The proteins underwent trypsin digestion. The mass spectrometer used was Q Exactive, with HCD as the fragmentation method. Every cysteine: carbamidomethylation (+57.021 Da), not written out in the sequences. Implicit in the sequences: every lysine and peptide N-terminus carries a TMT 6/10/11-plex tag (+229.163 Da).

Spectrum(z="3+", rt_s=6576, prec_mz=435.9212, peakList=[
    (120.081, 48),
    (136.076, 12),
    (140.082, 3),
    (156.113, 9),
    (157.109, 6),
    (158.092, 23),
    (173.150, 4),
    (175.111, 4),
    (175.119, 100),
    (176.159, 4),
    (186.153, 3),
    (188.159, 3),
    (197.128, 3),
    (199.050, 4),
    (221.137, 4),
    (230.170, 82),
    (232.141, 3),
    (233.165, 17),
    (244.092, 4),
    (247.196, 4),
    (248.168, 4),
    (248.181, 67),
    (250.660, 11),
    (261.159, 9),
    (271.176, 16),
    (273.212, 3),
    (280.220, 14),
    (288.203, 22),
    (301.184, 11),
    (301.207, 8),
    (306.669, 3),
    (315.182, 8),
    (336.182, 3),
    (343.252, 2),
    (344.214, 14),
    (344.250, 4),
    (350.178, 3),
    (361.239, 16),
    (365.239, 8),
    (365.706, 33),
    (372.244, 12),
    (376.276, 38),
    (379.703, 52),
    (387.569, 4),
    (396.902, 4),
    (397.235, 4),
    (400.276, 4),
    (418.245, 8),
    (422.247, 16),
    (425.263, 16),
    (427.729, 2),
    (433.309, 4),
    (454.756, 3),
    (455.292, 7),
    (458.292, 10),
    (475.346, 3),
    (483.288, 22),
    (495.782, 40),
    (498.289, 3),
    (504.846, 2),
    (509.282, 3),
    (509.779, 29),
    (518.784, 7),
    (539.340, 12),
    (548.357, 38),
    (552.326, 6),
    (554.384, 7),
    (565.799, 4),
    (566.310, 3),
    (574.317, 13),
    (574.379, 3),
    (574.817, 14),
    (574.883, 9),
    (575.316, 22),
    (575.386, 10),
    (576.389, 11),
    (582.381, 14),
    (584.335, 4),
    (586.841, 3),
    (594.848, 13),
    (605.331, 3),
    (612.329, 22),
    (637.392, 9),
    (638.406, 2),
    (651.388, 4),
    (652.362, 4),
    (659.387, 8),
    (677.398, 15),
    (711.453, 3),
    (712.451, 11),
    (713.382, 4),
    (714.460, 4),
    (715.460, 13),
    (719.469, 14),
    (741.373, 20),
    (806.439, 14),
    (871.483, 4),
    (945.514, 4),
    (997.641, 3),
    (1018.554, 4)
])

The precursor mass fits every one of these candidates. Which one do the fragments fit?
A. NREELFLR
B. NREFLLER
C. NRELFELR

A
Number of matched b and y ions: 12 for A, 7 for B and 10 for C.

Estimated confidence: 99%
Assigned peaks: imm. F = 120.081, y1-H2O = 157.109, y1-NH3 = 158.092, y1 = 175.119, intact tag = 230.170, b2++ = 250.660, y2-NH3 = 271.176, y2 = 288.203, b3-NH3++ = 306.669, b3++ = 315.182, b1 = 344.214, b4++ = 379.703, y3-NH3 = 418.245, b5-NH3++ = 427.729, b2-NH3 = 483.288, b6++ = 509.779, y4 = 548.357, b3-NH3 = 612.329, y5-H2O = 659.387, y5 = 677.398, b4-NH3 = 741.373, y6 = 806.439, b5 = 871.483, y7-NH3 = 945.514, b6 = 1018.554